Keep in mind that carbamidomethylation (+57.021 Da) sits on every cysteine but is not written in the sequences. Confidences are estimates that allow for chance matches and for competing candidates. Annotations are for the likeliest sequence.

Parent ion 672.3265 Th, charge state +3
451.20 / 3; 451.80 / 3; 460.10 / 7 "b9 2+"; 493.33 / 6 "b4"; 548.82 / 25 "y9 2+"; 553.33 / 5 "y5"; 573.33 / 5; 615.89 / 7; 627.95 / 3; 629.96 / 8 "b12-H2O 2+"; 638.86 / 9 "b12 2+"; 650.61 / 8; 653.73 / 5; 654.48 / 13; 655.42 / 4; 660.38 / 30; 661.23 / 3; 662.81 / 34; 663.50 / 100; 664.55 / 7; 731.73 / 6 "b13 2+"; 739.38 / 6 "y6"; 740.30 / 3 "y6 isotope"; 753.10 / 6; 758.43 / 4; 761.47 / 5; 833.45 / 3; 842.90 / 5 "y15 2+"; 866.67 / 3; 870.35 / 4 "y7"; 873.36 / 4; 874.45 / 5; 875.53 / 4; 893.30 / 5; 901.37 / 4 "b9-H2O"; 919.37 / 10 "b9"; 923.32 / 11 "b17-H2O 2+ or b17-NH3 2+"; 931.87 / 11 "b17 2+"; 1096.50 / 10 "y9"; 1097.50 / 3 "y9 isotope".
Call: DNTR[Label:13C(6)]PGANSPEMWSEAIK[Label:13C(6)] [confident, 99%]
Bond coverage: 7 of 17 | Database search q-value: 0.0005 | From protein: ATP-dependent RNA helicase DDX1 (Ddx1, Q91VR5) | Organism: Mus musculus

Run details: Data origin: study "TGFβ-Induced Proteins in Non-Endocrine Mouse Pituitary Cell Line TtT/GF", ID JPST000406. Sample species: Mus musculus. Conditions of this sample: strain: TtT/GF; material: cultured cells; silac mix: vehicle (light) and TGFβ (heavy); fraction: fraction 4. The protein sample was treated with trypsin for digestion. Spectra were acquired on LTQ Orbitrap. MS2 resolution: low (0.5 m/z tolerance).